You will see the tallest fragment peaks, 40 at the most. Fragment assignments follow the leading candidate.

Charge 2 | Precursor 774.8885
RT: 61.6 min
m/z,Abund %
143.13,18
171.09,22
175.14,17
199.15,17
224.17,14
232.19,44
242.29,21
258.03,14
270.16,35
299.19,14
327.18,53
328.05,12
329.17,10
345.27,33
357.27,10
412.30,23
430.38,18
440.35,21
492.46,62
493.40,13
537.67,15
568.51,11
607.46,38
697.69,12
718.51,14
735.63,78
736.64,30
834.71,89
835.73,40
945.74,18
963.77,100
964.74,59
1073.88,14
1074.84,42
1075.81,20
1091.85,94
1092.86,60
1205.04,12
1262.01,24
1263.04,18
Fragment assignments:
175.14 → y1
199.15 → b2-18
232.19 → y2
270.16 → b3-18
327.18 → b4-18 or y3-18
345.27 → b4 or y3
430.38 → a5
440.35 → b5-18
492.46 → y4
493.40 → y4 iso1
537.67 → y9-18^2
568.51 → b6-18
607.46 → y5
697.69 → b7-18
718.51 → y6-17
735.63 → y6
736.64 → y6 iso1
834.71 → y7
835.73 → y7 iso1
945.74 → y8-18
963.77 → y8
964.74 → y8 iso1
1073.88 → y9-18
1091.85 → y9
1092.86 → y9 iso1
1205.04 → y10 or b11
1262.01 → y11
1263.04 → y11 iso1
Ranking:
  ESAGLQEVQDFLGR (prob. 99%)
Modifications: none
Formula: C66H105N19O24
Error: +2.9 ppm
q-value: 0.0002
Residues whose order the peaks leave open: E1-A3, G4-L5, F11-L12

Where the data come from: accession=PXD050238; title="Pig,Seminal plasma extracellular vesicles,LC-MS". This one is from Sus scrofa domesticus. Sample details: strain: Yorkshire; material: seminal plasma extracellular vesicles; extract: ultracentrifugation-isolated vesicles, urea lysis, FASP trypsin digest. Cleavage enzyme: trypsin. MS instrument: Orbitrap Fusion | fragmentation: HCD. The fragment scans are low resolution (about ±0.5 m/z).